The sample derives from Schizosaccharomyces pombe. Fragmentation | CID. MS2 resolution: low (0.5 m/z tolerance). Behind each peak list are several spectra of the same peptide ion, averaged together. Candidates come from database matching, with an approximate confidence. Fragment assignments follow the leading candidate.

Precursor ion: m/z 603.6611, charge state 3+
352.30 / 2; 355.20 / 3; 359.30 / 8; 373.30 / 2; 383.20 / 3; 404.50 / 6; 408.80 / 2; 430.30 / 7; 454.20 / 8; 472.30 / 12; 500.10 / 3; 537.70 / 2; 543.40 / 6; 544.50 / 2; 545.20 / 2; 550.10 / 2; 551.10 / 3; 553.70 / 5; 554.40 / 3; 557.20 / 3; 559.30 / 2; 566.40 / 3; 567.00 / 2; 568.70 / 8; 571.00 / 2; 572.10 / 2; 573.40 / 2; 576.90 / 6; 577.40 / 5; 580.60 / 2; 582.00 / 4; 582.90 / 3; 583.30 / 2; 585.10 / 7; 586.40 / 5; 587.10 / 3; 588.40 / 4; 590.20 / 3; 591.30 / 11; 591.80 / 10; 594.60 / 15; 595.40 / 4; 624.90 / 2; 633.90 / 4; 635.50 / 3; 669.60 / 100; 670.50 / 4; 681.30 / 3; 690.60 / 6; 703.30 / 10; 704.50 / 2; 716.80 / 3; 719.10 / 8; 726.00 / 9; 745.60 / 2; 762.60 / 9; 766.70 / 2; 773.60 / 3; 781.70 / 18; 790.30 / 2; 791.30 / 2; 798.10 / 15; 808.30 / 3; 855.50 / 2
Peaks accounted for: 359.30 = y3, 430.30 = y4, 543.40 = y5, 703.30 = y6, 669.60 = y12++, 719.10 = y13++, 762.60 = y14++, 798.10 = y15++, 373.30 = b4, 472.30 = b5, 726.00 = b14++, 355.20 = b4-H2O, 544.50 = y5 iso1
Assignment: VDASVPKPQAIC(cam)LAPSR, 0.99
Mods: carbamidomethylation on C12; Intensity explained: 47%; Backbone bonds with an ion: 8 of 16; Species: Schizosaccharomyces pombe; Order not fixed by the main ion series: V1-D2, P6-I11, P15-R17